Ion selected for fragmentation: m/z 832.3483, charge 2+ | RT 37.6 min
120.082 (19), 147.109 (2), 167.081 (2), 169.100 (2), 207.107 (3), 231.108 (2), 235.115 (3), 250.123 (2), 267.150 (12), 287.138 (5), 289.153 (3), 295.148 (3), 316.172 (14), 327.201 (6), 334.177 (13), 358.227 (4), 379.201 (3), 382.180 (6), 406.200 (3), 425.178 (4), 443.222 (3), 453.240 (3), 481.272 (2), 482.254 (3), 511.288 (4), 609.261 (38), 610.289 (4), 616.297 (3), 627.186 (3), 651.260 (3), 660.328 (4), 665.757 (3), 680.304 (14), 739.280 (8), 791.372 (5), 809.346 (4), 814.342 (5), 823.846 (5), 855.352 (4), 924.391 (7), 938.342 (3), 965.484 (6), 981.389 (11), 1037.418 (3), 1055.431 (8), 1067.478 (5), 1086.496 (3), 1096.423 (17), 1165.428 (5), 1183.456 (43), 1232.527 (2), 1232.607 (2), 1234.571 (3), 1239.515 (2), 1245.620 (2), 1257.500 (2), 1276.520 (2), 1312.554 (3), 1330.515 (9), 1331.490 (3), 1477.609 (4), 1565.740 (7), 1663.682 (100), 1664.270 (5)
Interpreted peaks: 425.178 (y3 +T[+79.9663]PK) | 609.261 (y5 +PS) | 680.304 (y6 +A) | 809.346 (y7 +E) | 981.389 (y9 +GD) | 1096.423 (y10 +D) | 1183.456 (y11 +S) | 1330.515 (y12 +F) | 665.757 (y12²⁺) | 1477.609 (y13 +F) | 334.177 (b3 +VSF) | 855.352 (b8) | 1055.431 (b10 +EA) | 1239.515 (b12 +PS) | 327.201 (y3-H3PO4) | 511.288 (y5-H3PO4) | 1165.428 (y11-H2O) | 1232.527 (y12-H3PO4) | 169.100 (b2-H2O) | 1037.418 (b10-H2O) | 823.846 (parent-NH3²⁺) | 1663.682 (parent) | 120.082 (F immonium)
Top candidate: VSFFSDGDEAPST[+79.9663]PK
Chance of being right: 98%
PTMs: phosphorylation on T13
Elemental formula: C70H103N16O29P
Theoretical neutral mass: 1662.6814 Da
Matched intensity: 65%
Cleavages seen: 9 of 14
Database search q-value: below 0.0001
Order taken from the database: V1-S2, G7-D8, P11-S12, T13-K15

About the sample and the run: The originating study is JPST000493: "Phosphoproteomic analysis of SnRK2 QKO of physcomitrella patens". The sample: organism: Physcomitrella patens. Protease: trypsin. Spectra from TripleTOF 5600.